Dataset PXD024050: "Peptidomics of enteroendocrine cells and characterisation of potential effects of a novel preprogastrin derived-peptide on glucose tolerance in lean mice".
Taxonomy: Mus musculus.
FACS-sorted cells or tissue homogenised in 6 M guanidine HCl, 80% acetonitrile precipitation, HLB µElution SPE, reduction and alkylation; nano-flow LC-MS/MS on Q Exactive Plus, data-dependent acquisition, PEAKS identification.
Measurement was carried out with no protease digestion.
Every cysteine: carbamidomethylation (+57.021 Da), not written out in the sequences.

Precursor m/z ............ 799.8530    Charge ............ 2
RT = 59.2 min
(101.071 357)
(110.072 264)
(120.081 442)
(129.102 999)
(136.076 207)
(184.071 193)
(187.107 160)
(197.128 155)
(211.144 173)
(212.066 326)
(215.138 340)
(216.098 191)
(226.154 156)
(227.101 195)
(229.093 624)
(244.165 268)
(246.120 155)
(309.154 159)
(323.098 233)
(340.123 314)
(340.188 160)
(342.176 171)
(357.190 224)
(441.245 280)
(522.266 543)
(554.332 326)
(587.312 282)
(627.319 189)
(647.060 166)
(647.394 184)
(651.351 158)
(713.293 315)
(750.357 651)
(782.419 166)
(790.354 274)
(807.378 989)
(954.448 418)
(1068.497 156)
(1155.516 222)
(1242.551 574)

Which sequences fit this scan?
NNQSSNFGPMKGGNF - 99%

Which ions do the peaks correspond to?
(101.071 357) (immonium Q)
(110.072 264) (?)
(120.081 442) (immonium F)
(129.102 999) (?)
(136.076 207) (?)
(184.071 193) (?)
(187.107 160) (?)
(197.128 155) (?)
(211.144 173) (?)
(212.066 326) (b2-NH3)
(215.138 340) (?)
(216.098 191) (QS internal)
(226.154 156) (?)
(227.101 195) (?)
(229.093 624) (b2)
(244.165 268) (?)
(246.120 155) (?)
(309.154 159) (?)
(323.098 233) (?)
(340.123 314) (b3-NH3)
(340.188 160) (?)
(342.176 171) (?)
(357.190 224) (?)
(441.245 280) (?)
(522.266 543) (y5)
(554.332 326) (?)
(587.312 282) (?)
(627.319 189) (?)
(647.060 166) (?)
(647.394 184) (?)
(651.351 158) (?)
(713.293 315) (?)
(750.357 651) (y7)
(782.419 166) (?)
(790.354 274) (y8-NH3)
(807.378 989) (y8)
(954.448 418) (y9)
(1068.497 156) (y10)
(1155.516 222) (y11)
(1242.551 574) (y12)

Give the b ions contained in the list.
b2.

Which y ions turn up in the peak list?
y5, y7, y8, y9, y10, y11 and y12.

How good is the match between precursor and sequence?
The calculated m/z is 799.8544, so the error is -1.8 ppm.

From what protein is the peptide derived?
Heterogeneous nuclear ribonucleoprotein A1 (Hnrnpa1, P49312), residues 267 to 281.